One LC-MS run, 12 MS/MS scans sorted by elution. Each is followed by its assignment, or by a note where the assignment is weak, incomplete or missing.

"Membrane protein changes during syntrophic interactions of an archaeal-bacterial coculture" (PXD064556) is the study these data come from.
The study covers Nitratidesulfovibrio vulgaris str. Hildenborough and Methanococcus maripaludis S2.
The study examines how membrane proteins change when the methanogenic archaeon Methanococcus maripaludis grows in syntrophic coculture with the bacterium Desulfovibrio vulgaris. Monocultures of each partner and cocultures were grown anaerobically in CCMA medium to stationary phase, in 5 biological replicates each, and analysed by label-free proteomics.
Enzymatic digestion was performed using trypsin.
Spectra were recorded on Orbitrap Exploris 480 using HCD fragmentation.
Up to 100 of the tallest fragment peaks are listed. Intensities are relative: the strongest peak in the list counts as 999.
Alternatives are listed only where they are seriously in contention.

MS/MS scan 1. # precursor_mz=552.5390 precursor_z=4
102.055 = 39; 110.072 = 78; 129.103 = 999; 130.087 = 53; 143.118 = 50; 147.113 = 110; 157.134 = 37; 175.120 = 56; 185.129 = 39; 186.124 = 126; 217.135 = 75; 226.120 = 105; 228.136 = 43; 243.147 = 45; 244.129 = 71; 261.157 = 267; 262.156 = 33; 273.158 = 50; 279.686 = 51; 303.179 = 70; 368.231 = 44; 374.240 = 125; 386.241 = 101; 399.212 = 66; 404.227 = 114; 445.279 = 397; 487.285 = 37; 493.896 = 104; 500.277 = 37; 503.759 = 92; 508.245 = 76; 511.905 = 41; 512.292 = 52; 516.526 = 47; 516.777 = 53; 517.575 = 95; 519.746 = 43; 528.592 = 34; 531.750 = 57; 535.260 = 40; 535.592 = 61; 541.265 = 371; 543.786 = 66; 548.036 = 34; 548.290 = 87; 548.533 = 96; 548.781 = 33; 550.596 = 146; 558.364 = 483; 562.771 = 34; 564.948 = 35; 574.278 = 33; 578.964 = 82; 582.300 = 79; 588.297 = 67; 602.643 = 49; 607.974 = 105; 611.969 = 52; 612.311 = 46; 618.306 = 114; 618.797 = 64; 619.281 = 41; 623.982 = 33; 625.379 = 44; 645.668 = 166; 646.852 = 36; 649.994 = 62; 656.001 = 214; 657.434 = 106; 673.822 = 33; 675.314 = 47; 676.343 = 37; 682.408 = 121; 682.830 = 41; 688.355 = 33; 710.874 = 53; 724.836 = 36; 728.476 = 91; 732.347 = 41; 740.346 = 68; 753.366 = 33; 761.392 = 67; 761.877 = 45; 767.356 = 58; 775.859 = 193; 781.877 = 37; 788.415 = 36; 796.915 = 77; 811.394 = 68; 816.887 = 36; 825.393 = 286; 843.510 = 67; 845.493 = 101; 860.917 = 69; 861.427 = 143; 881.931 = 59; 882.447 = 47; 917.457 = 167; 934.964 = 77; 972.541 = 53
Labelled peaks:
m/z 147.113: y1 +K
m/z 261.157: y2 +N
m/z 374.240: y3 +I
m/z 972.541: y9
m/z 618.306: b12^2+
m/z 682.830: b13^2+ +E
m/z 917.457: b18^2+
m/z 129.103: y1-H2O
m/z 130.087: y1-NH3
m/z 243.147: y2-H2O
m/z 244.129: y2-NH3
m/z 673.822: b13-H2O^2+
m/z 548.036: parent-H2O^4+
m/z 548.290: parent-NH3^4+
m/z 102.055: immonium E
Proposed sequence: TM[Oxidation]ASSRASSLQVEGLLADINK
Chance of being right: 0.45

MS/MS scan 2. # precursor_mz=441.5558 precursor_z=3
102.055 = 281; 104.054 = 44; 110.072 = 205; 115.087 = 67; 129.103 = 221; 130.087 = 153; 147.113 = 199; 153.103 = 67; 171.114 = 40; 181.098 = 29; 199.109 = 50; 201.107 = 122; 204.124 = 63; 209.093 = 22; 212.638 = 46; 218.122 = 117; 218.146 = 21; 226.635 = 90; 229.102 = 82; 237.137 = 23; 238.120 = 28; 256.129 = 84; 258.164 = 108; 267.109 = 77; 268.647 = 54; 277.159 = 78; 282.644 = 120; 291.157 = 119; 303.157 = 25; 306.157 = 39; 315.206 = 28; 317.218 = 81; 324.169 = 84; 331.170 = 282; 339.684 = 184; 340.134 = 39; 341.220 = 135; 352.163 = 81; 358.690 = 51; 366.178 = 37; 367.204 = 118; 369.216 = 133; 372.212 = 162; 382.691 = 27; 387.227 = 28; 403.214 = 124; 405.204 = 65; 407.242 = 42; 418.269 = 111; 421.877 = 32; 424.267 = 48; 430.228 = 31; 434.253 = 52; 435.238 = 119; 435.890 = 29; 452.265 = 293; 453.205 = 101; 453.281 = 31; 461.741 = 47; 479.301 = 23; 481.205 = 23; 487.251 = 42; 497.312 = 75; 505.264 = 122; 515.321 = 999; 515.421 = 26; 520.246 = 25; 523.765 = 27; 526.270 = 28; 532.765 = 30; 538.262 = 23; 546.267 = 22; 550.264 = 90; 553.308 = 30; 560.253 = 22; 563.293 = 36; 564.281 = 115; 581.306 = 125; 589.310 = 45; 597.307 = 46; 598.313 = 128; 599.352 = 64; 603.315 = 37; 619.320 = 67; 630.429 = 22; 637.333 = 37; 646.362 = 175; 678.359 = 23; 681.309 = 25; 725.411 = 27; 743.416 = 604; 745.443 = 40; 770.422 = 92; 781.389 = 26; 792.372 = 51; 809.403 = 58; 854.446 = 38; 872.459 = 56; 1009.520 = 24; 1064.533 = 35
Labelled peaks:
m/z 181.098: y3^2+ +EGR
m/z 603.315: y5 +LE
m/z 461.741: y7^2+ +YR
m/z 526.270: y8^2+ +E
m/z 403.214: y9^3+ +R
m/z 546.267: b8^2+
m/z 352.163: b5-NH3^2+
m/z 435.890: parent-NH3^3+
m/z 102.055: immonium E
Proposed sequence: DREYRLEEGR
Chance of being right: 0.40
Probable co-eluting peptide: KSVHEPMPTGIK, charge 3, m/z 441.91; its peaks: y1 147.113, b3 315.206, y4 418.269, b4 452.265, b7 809.403, y9 1009.520, b10 1064.533

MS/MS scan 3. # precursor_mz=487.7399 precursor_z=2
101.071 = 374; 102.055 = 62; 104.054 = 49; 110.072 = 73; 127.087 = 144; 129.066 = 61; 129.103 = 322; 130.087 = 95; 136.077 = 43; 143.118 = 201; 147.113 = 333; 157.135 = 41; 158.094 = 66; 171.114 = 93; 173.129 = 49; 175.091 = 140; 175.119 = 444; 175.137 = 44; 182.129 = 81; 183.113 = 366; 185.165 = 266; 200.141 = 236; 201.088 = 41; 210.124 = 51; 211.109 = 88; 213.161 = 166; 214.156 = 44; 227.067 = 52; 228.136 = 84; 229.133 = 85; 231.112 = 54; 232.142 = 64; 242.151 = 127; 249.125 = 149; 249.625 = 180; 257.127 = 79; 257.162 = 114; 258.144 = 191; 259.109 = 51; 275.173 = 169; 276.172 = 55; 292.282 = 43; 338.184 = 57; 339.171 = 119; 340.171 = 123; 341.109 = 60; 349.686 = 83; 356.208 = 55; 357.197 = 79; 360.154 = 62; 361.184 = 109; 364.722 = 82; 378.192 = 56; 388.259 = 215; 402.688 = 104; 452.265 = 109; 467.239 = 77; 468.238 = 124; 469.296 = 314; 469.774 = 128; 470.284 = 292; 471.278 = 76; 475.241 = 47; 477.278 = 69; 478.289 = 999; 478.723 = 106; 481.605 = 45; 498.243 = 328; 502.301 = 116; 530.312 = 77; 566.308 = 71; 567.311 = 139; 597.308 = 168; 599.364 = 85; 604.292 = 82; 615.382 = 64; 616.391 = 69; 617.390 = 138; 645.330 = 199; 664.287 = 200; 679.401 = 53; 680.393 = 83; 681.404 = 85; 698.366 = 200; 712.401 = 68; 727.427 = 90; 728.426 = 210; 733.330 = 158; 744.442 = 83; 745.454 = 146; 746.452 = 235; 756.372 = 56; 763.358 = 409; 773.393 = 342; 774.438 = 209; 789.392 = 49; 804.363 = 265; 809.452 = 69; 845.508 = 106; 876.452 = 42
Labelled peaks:
m/z 175.119: y1 +R
m/z 232.142: y2 +G
m/z 361.184: y3 +E
m/z 498.243: y4 +H
m/z 249.625: y4^2+
m/z 597.308: y5 +V
m/z 698.366: y6 +T
m/z 349.686: y6^2+
m/z 158.094: y1-NH3
m/z 259.109: b2-H2O
m/z 360.154: b3-H2O
m/z 102.055: a1
m/z 249.125: a2
m/z 110.072: immonium H
Proposed sequence: EFTVHEGR
Chance of being right: 0.85
Monoisotopic mass: 973.4617 Da
Explained intensity: 15%
Bond coverage: 6 of 7

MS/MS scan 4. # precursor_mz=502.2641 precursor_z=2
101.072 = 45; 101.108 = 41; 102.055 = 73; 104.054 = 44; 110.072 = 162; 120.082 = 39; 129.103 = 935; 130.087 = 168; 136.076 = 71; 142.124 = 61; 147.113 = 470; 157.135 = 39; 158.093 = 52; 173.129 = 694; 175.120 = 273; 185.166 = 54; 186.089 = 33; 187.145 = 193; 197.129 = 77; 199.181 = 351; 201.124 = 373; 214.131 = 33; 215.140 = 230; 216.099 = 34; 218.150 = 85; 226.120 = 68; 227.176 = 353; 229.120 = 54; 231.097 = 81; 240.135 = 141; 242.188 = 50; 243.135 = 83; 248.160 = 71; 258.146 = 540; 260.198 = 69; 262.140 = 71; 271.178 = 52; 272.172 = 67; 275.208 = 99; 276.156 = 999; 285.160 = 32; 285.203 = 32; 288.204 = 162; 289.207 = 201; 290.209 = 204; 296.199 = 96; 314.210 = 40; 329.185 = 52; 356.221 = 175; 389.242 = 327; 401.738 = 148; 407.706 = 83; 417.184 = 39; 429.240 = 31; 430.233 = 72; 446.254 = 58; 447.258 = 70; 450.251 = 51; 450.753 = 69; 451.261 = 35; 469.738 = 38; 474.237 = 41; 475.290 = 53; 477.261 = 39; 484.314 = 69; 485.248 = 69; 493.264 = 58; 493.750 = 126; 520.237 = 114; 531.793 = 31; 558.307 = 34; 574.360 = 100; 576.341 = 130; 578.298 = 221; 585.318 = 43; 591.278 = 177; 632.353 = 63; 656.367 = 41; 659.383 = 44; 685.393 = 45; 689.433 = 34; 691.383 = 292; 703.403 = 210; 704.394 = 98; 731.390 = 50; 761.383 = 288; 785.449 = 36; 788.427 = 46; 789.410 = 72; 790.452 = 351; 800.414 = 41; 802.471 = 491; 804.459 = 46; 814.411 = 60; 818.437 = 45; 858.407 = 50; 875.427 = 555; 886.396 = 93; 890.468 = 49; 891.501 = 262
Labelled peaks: none
Proposed sequence: no confident match

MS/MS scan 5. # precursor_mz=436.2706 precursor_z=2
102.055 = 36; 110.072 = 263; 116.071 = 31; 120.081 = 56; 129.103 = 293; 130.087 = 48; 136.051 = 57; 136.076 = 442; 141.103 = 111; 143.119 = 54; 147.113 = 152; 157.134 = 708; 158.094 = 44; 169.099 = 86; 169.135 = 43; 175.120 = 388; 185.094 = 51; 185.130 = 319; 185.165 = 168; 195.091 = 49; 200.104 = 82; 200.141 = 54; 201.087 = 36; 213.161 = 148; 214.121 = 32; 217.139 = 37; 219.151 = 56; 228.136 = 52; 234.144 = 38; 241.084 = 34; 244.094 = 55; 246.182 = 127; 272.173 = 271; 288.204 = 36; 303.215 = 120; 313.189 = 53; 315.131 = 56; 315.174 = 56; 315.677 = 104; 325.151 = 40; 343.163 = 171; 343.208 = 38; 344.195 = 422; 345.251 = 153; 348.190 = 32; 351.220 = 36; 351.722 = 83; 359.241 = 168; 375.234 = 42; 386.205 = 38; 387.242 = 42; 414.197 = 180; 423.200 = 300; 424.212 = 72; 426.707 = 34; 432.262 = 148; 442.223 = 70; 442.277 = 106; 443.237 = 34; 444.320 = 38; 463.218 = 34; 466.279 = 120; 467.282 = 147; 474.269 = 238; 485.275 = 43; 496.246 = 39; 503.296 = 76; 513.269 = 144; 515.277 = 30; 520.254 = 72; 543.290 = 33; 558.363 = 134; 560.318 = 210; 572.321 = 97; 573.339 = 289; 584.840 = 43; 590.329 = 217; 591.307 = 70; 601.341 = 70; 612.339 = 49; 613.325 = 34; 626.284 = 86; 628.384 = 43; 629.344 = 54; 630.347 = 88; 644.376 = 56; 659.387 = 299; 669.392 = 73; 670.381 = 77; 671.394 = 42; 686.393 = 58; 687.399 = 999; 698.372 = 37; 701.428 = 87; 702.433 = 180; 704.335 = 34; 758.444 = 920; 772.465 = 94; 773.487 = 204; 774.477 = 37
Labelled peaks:
m/z 147.113: y1 +K
m/z 246.182: y2 +V
m/z 345.251: y3 +V
m/z 444.320: y4 +V
m/z 558.363: y5 +N
m/z 758.444: y7 +AE
m/z 185.130: b2 +LA
m/z 129.103: y1-H2O
m/z 130.087: y1-NH3
m/z 669.392: y6-H2O
m/z 670.381: y6-NH3
m/z 157.134: a2
m/z 313.189: internal-NVV
m/z 315.131: internal-AEN
m/z 325.151: internal-ENV-H2O
m/z 343.163: internal-ENV
m/z 414.197: internal-AENV
m/z 102.055: immonium E
Proposed sequence: LAENVVVK
Chance of being right: 0.99
Monoisotopic mass: 870.5175 Da
Explained intensity: 28%
Bond coverage: 7 of 7

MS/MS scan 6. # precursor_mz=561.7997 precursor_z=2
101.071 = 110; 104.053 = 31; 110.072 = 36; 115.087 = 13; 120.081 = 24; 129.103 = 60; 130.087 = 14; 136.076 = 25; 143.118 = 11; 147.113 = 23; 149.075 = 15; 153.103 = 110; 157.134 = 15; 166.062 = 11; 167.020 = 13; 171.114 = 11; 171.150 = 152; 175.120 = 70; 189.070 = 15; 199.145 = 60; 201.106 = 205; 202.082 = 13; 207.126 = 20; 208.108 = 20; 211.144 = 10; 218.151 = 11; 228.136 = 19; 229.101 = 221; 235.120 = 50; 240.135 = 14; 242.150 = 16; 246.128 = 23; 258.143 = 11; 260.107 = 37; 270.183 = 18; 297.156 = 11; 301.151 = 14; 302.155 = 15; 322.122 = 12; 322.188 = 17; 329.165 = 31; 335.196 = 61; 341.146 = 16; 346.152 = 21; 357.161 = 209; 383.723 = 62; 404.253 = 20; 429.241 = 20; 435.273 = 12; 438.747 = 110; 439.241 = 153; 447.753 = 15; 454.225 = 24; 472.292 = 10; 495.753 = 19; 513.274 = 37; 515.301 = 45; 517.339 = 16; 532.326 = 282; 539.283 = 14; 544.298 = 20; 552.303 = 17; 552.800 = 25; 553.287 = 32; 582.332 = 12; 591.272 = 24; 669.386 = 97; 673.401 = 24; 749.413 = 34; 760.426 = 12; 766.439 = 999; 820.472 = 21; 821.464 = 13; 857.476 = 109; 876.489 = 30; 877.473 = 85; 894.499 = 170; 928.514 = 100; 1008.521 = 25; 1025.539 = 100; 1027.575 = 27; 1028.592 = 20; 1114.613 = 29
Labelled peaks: none
Proposed sequence: no peptide assigned
A peptide near this m/z would explain some peaks: VVAAINSVAPNELKEK, charge 3, m/z 561.33; its peaks: y1 147.113, b2 199.145, b3 270.183, y3 404.253, y7 857.476, y8 928.514, y9 1027.575, y10 1114.613

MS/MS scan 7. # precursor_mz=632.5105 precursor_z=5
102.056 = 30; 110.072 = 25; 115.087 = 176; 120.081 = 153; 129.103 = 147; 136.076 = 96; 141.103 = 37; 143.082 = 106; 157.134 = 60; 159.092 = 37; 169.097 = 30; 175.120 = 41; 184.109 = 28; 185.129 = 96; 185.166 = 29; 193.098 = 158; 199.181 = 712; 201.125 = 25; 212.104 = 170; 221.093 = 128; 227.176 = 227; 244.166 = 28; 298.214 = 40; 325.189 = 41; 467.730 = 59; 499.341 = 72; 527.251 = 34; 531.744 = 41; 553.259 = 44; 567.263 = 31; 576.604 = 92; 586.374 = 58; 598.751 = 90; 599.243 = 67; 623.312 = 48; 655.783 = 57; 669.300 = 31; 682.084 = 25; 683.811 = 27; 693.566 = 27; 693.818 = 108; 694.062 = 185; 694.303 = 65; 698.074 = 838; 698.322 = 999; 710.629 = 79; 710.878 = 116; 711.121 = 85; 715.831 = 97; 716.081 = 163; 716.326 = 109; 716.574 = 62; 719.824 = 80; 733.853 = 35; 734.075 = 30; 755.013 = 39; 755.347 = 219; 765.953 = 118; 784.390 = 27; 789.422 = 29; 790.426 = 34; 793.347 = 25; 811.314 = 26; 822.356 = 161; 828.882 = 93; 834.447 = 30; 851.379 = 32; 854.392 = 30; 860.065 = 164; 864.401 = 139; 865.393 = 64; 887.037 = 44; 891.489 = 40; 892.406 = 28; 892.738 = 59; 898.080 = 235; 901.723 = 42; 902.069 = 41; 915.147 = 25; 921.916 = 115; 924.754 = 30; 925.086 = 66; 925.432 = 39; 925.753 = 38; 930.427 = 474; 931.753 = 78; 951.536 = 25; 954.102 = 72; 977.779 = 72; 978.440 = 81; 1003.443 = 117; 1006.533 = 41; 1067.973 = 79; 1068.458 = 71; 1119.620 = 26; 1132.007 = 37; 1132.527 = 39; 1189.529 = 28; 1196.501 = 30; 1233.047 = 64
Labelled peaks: none
Proposed sequence: no confident match

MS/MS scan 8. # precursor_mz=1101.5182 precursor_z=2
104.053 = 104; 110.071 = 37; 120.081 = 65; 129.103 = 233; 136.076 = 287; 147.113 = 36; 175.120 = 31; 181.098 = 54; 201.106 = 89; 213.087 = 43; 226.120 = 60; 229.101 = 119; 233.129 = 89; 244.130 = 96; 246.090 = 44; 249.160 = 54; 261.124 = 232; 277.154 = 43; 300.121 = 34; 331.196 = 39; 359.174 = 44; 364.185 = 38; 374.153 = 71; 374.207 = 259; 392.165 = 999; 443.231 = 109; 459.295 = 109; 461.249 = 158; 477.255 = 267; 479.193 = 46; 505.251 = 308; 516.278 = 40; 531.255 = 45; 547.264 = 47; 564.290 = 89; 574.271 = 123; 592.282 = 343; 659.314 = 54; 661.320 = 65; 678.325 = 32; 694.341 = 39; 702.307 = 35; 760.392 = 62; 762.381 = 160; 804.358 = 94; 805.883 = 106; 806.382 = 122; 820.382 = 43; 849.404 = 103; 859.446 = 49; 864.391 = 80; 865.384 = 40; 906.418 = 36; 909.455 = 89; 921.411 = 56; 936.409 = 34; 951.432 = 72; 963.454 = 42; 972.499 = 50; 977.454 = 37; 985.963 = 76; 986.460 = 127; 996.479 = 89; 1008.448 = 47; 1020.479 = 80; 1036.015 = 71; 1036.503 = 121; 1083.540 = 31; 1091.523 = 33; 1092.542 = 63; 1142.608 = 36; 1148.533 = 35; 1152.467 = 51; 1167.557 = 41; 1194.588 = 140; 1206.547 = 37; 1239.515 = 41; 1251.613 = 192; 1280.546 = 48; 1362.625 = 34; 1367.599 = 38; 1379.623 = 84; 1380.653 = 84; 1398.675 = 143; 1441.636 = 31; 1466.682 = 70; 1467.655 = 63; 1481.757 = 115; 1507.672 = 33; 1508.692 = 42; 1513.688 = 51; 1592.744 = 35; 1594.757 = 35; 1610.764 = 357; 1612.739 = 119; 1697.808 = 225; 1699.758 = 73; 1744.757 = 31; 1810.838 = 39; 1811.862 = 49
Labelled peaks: none
Proposed sequence: unassigned

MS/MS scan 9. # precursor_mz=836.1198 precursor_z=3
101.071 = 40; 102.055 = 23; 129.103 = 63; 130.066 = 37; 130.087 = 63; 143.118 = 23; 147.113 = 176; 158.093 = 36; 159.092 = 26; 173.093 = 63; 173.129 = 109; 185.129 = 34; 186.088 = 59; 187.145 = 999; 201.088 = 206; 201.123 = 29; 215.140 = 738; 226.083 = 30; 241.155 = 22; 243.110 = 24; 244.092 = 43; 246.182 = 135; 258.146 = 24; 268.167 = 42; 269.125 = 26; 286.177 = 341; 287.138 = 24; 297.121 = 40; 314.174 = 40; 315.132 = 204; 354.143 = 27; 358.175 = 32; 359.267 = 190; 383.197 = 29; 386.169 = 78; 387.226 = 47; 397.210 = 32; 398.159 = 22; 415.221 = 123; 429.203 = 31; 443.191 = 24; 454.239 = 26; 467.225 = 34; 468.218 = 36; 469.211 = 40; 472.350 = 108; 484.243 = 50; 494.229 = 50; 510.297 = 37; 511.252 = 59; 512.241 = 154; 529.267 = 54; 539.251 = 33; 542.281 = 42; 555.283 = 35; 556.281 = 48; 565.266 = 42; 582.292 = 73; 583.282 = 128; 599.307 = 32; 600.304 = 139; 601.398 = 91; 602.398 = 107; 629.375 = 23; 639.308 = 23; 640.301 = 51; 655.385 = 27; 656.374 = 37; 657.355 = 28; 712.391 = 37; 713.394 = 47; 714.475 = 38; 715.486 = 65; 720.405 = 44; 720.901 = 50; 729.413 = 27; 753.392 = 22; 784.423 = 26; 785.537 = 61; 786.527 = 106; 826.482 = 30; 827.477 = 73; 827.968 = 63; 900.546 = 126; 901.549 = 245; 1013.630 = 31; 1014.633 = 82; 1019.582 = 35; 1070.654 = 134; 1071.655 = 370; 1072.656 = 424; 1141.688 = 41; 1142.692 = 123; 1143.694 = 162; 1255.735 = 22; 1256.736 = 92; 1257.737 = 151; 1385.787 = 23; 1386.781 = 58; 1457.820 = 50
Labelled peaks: none
Proposed sequence: no reliable match
A peptide near this m/z would explain some peaks: TLAENAGLDAIEILVK, charge 2, m/z 835.48; its peaks: y1 147.113, b2 215.140, y2 246.182, b3 286.177, y3 359.267, b4 415.221, y4 472.350, y6 714.475, y8 900.546, y9 1013.630, y11 1141.688

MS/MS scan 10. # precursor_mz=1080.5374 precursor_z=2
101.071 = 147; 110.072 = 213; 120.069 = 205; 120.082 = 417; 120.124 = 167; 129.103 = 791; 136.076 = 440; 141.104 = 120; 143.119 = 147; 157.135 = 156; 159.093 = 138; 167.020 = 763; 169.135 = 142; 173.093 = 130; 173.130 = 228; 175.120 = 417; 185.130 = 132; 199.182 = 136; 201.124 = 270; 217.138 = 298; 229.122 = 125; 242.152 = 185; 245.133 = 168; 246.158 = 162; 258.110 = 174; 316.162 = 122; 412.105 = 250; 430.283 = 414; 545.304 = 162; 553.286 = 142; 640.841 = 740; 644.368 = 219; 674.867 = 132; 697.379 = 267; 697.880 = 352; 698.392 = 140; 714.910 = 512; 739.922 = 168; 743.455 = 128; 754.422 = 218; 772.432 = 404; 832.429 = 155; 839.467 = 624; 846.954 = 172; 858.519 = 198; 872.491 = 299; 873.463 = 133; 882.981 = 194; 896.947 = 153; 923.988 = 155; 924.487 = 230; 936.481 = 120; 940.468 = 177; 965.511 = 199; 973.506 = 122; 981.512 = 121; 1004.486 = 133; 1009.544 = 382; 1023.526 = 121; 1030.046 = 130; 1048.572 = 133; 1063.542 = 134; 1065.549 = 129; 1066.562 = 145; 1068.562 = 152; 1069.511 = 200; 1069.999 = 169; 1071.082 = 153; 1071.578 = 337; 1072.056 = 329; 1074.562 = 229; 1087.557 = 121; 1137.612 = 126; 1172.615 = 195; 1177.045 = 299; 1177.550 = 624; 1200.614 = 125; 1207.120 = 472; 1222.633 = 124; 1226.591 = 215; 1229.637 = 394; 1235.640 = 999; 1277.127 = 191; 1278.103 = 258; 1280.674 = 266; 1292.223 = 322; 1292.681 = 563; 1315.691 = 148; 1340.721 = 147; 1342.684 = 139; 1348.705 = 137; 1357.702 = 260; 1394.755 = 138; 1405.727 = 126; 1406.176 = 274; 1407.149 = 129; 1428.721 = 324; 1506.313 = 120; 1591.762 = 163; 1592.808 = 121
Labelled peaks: none
Proposed sequence: unidentified

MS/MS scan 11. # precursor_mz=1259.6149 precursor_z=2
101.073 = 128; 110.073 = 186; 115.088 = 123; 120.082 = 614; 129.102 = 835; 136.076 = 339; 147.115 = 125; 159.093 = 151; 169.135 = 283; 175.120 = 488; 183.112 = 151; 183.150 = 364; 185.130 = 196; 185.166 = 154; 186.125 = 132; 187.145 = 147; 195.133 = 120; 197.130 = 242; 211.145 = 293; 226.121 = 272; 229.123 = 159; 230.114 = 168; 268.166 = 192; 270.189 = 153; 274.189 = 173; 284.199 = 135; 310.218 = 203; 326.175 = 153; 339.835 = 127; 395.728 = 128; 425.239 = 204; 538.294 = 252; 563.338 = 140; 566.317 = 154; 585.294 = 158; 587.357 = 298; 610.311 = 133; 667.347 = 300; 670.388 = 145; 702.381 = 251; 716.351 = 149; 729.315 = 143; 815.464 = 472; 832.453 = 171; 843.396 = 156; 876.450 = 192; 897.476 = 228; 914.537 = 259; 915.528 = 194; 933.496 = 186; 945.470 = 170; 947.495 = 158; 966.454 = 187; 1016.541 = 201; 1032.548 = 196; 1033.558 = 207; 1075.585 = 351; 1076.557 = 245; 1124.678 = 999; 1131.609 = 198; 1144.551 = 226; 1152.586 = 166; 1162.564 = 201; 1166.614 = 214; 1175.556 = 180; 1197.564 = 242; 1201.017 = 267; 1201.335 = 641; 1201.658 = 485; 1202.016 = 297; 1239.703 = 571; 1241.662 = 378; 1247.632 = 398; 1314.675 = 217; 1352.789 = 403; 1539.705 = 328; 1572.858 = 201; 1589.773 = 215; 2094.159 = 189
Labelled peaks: none
Proposed sequence: no reliable match

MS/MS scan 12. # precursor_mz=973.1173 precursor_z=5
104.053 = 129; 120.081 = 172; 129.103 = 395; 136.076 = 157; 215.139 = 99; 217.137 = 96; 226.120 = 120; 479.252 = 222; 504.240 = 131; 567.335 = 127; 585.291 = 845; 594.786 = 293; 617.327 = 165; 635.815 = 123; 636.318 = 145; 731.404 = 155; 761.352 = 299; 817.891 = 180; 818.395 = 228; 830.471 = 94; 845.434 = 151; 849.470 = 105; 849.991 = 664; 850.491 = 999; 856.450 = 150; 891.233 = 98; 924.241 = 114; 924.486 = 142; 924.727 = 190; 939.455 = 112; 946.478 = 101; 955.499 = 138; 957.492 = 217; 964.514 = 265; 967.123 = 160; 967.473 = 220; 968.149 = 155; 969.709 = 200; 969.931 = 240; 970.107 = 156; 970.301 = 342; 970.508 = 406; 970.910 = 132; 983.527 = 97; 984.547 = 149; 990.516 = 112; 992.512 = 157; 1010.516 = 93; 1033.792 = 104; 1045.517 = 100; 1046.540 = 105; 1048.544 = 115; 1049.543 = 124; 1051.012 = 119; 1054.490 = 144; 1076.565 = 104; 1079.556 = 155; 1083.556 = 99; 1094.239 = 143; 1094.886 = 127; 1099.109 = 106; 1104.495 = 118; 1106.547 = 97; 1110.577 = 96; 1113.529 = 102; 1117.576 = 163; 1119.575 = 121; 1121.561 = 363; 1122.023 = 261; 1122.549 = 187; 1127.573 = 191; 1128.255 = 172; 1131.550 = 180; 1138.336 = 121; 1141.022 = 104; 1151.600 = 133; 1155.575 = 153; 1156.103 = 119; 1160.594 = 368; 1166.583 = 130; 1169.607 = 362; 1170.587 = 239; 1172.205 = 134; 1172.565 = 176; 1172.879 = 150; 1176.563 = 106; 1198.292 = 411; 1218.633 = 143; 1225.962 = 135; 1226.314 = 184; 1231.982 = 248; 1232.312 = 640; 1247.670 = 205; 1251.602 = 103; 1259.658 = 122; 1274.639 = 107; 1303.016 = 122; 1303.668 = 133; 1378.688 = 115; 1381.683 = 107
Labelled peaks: none
Proposed sequence: no confident match